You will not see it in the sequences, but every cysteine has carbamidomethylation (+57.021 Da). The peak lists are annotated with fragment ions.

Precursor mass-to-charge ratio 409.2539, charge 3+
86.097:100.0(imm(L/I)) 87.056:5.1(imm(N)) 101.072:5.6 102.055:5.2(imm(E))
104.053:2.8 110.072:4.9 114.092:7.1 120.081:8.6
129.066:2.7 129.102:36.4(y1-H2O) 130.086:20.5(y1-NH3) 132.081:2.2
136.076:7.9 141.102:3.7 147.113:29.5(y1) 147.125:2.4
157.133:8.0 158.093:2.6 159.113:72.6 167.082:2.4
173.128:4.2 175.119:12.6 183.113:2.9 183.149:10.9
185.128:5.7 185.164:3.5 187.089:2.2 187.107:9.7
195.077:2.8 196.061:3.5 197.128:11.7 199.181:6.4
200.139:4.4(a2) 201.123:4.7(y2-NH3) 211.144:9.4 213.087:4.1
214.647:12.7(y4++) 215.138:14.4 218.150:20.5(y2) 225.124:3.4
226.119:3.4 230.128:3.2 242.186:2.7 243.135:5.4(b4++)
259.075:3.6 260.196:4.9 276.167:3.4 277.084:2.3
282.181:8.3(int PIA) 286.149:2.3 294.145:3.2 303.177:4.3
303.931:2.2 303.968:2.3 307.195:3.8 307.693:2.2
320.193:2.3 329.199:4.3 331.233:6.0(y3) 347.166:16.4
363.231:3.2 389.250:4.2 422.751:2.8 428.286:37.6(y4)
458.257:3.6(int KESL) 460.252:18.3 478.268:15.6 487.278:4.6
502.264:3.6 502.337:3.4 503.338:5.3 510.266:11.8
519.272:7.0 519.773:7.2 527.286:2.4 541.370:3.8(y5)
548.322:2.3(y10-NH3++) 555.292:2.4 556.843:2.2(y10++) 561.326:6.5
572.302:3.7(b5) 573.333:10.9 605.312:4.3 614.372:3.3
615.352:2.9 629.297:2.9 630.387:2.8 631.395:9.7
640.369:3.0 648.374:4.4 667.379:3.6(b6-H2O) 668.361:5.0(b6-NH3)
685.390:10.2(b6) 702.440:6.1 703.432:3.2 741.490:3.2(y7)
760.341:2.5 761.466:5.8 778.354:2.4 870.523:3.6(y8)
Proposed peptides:
#1 INKESLLPIAK | near certain
Modified residues: none
Share of listed intensity explained: 42%
Backbone bonds with an ion: 9 of 10
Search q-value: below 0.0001
Protein: UTP--glucose-1-phosphate uridylyltransferase (Ugp2, Q91ZJ5)
Stretches of unproven order: N2-K3

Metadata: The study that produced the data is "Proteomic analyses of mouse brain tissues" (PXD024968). Sample from Mus musculus. The sample was digested using trypsin. Instrument: Q Exactive HF, HCD.